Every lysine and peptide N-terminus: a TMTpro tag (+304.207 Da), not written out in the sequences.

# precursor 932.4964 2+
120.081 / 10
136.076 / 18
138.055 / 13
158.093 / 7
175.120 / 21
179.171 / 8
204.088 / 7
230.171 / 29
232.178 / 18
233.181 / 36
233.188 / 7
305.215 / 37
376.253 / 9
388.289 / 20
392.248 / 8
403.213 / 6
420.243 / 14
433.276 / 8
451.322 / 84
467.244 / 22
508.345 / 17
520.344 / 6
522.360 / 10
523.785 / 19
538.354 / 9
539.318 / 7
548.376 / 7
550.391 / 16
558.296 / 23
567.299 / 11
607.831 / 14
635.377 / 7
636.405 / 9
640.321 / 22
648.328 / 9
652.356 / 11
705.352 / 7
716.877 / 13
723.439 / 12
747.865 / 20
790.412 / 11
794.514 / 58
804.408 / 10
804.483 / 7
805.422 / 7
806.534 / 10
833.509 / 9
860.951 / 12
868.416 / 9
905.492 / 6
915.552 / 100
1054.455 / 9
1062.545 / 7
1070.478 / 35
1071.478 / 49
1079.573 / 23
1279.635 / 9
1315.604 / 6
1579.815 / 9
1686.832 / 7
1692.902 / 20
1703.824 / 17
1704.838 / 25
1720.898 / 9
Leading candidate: DNNGYSDPFVK
Match confidence: 99%
Competing matches: none close
Modifications: only the fixed ones | Elemental formula: C71[13C]14H128N16[15N]4O26 | Theoretical neutral mass: 1862.9660 Da | Mass error: +6.6 ppm | Bond coverage: 7 of 10 | Observed mass: 1862.978 Da | Stretches of unproven order: S6-D7, P8-F9
Peak labels:
y1 451.322
y4 794.514
whole tag 305.215
b7 1070.478
Y immonium 136.076
y2 550.391
b1 420.243
F immonium 120.081
b5 868.416
b3 648.328
a1 392.248
b4 705.352

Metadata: Material from Mus musculus was analysed. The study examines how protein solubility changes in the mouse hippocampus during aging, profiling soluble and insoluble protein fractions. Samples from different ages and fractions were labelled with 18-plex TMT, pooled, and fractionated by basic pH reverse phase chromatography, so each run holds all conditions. Sample conditions: run type: fraction series; material: hippocampus; fraction: 40. The proteins had been digested by trypsin. Measured on Orbitrap Exploris 480 (HCD).